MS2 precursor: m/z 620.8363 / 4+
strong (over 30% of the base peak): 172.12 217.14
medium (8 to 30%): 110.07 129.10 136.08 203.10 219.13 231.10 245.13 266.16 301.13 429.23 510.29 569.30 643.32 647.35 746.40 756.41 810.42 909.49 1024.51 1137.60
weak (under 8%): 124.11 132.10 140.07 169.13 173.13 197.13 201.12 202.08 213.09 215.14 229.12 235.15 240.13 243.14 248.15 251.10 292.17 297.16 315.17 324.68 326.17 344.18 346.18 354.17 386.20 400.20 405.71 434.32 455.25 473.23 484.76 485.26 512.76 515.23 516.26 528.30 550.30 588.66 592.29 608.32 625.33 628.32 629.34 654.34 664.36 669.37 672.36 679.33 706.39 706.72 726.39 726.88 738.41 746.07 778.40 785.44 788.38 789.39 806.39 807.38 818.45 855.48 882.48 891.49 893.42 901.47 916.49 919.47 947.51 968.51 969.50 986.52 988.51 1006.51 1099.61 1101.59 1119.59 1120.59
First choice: MLTELEKALNSIIDVYHKYSL [99%]
Mods: none | Calculated mass: 2479.3032 Da | Explained intensity: 67% | From protein: Protein S100-A8 (S100A8, P05109) | Residues: 1-21 | Protein's organism: Homo sapiens | Precursor neutral mass: 2479.316 Da
Assigned peaks: 110.07 is H immonium, 132.10 is y1, 136.08 is Y immonium, 197.13 is int(LT-H2O), 201.12 is y2-H2O, 202.08 is int(NS), 203.10 is int(TE-CO), 213.09 is int(TE-H2O), 215.14 is int(LT), 217.14 is a2, 219.13 is y2, 229.12 is int(ID), 231.10 is int(TE), 243.14 is int(EL), 245.13 is b2, 251.10 is int(YS), 266.16 is int(HK), 292.17 is int(KY), 297.16 is int(LNS-H2O), 301.13 is int(YH), 315.17 is int(LNS), 326.17 is int(LTE-H2O), 344.18 is int(LTE), 346.18 is b3, 386.20 is int(ALNS), 400.20 is int(VYH), 405.71 is y6²⁺, 429.23 is int(YHK), 455.25 is y7²⁺, 473.23 is int(TELE), 510.29 is y4, 512.76 is y8²⁺, 515.23 is int(DVYH), 516.26 is int(HKYS), 528.30 is int(VYHK), 569.30 is y9²⁺, 588.66 is y15³⁺, 592.29 is int(YHKY), 629.34 is y5-H2O, 647.35 is y5, 669.37 is y11²⁺, 726.39 is y12²⁺, 746.07 is y19³⁺, 746.40 is y19³⁺ iso1, 810.42 is y6, 818.45 is y14²⁺, 882.48 is y15²⁺, 891.49 is y7-H2O, 909.49 is y7, 916.49 is b8, 1006.51 is y8-H2O, 1024.51 is y8, 1119.59 is y9-H2O, 1120.59 is y9-NH3, 1137.60 is y9

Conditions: Source species: Homo sapiens. MS/MS fragmentation: HCD.